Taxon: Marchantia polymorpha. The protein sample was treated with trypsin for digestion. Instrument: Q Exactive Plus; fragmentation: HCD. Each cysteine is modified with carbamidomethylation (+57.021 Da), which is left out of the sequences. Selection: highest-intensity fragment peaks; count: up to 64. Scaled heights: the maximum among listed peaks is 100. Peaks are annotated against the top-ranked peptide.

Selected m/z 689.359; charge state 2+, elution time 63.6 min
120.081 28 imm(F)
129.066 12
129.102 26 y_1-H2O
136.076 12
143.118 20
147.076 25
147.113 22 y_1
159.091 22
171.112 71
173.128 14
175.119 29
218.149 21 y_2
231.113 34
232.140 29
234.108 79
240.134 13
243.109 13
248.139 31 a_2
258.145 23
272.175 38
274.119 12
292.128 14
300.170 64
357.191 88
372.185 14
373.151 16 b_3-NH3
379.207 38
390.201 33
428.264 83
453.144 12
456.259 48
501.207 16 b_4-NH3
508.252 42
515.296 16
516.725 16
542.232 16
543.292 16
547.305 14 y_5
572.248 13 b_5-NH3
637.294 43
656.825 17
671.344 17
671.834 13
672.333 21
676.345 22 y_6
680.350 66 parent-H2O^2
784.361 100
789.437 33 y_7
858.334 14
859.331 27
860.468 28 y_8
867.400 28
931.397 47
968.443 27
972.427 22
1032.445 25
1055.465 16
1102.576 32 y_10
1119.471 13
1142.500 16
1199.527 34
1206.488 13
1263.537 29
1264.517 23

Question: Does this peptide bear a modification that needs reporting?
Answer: No, nothing to report.

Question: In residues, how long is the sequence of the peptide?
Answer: The peptide has 12 residues.

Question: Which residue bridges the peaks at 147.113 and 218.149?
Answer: Observed difference: 71.036. Matching residue: alanine (A). Residue mass: 71.037.

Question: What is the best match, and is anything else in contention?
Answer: QFNQALEESIAK
Probability: 90%
Looks chimeric with: IGSSTM[Oxidation]FEEFGR, charge 2, m/z 688.81; its peaks: 171.112 (b_2); 175.119 (y_1); 232.140 (y_2); 258.145 (b_3); 379.207 (y_3); 508.252 (y_4); 637.294 (y_5); 784.361 (y_6); 931.397 (y_7); 1032.445 (y_8); 1119.471 (y_9)